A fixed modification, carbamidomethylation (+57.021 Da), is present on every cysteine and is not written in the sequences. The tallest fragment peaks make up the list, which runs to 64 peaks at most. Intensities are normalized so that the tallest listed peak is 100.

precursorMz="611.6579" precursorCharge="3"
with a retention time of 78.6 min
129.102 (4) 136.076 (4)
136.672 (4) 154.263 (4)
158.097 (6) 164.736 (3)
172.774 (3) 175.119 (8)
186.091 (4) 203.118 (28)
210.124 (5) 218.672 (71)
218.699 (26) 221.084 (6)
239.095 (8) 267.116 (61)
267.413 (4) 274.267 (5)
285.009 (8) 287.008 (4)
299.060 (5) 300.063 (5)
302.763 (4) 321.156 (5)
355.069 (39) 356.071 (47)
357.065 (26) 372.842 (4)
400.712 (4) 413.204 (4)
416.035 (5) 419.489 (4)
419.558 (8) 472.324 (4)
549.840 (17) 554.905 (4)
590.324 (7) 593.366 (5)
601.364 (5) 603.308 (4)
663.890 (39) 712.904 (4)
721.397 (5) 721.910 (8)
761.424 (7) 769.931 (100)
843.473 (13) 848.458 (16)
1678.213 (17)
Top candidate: M[Oxidation]FPDIDREVIEAILR
Posterior probability: 0.99
PTMs: oxidation on M1; Formula: C81H133N21O25S; Calculated monoisotopic mass: 1831.9502 Da; Mass error: +0.9 ppm; Share of listed intensity explained: 40%; Bonds covered: 8 of 14; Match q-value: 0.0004; Measured neutral mass: 1831.952 Da; Stretches of unproven order: I5-D6, R7-I10, A12-L14
Identified fragments:
y(1)	175.119
y(4)	472.324
y(5)	601.364
y(9)++	549.840
y(11)++	663.890
y(12)++	721.397
y(13)++	769.931
y(14)++	843.473
y(12)-NH3++	712.904
y(13)-NH3++	761.424
a(2)	267.116
precursor-CH4SO+++	590.324

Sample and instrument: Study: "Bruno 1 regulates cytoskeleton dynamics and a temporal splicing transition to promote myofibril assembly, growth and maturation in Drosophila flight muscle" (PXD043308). Biological source: Drosophila melanogaster. Experimental condition: material: flight muscle. Protease: trypsin. The instrument in this experiment was Q Exactive HF; ions were fragmented by HCD.